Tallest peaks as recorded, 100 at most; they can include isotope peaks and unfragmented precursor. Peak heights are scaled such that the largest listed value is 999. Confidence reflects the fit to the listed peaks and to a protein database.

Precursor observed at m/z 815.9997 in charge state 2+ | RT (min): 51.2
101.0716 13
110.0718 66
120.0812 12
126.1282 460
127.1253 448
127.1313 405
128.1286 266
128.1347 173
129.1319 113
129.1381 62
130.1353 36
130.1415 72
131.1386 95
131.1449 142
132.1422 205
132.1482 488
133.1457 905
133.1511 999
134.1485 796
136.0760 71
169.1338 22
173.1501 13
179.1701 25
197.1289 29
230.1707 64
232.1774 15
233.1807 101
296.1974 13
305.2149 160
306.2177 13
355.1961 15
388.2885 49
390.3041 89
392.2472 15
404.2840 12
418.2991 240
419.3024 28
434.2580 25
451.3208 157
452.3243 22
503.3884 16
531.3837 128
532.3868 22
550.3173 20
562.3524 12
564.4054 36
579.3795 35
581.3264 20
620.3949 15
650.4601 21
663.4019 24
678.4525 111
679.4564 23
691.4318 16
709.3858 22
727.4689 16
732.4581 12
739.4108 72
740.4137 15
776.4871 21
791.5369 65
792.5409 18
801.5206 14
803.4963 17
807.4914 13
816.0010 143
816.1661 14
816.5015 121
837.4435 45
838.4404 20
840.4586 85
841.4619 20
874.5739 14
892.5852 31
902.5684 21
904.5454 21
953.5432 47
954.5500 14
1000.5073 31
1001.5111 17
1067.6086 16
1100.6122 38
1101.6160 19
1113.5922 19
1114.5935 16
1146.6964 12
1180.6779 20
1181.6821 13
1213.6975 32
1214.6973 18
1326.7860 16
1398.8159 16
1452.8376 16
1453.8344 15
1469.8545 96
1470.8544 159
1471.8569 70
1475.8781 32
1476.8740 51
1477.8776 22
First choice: (+304.21)-LLFLTC(+57.02)QK(+304.21) (confidence 0.99)
Calculated mass: 1629.9773 Da; Error: +4.6 ppm; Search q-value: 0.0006; From protein: Kinetochore-associated protein 1 (KNTC1, P50748); Residues: 1102-1109; Observed mass: 1629.985 Da
Matched peaks:
133.15: tag reporter
133.15: tag reporter
134.15: tag reporter
132.15: tag reporter
126.13: tag reporter
127.13: tag reporter
127.13: tag reporter
128.13: tag reporter
418.30: b1
132.14: tag reporter
128.13: tag reporter
305.21: intact tag
451.32: y1
816.00: parent^2+
131.14: tag reporter
531.38: b2
816.50: parent^2+ 13C
129.13: tag reporter
678.45: b3
131.14: tag reporter
390.30: a1
840.46: y4
130.14: tag reporter
739.41: y3
791.54: b4
129.14: tag reporter
953.54: y5
1100.61: y6
130.14: tag reporter
579.38: y2
1213.70: y7
892.59: b5
419.30: b1 13C
679.46: b3 13C
452.32: y1 13C
532.39: b2 13C
650.46: a3
841.46: y4 13C
1180.68: b7
1101.62: y6 13C
1214.70: y7 13C
792.54: b4 13C
503.39: a2
740.41: y3 13C
874.57: b5-18
954.55: y5 13C
101.07: immonium Q
306.22: intact tag 13C
1181.68: b7 13C
807.49: parent-17^2+
120.08: immonium F
562.35: y2-17

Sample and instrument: Taxon: Homo sapiens. Thermal proteome profiling of 20 childhood B cell precursor acute lymphoblastic leukemia cell lines was used to detect functional proteoform groups from peptide melting curves and to link proteoform thermal stability to drug sensitivity. Each TMTpro 16-plex set combines eight heating temperatures (41–63 °C) of two cell lines and was deeply fractionated by HiRIEF before LC-MS/MS. Proteolysis: trypsin. Recorded with HCD fragmentation (instrument: Q Exactive HF).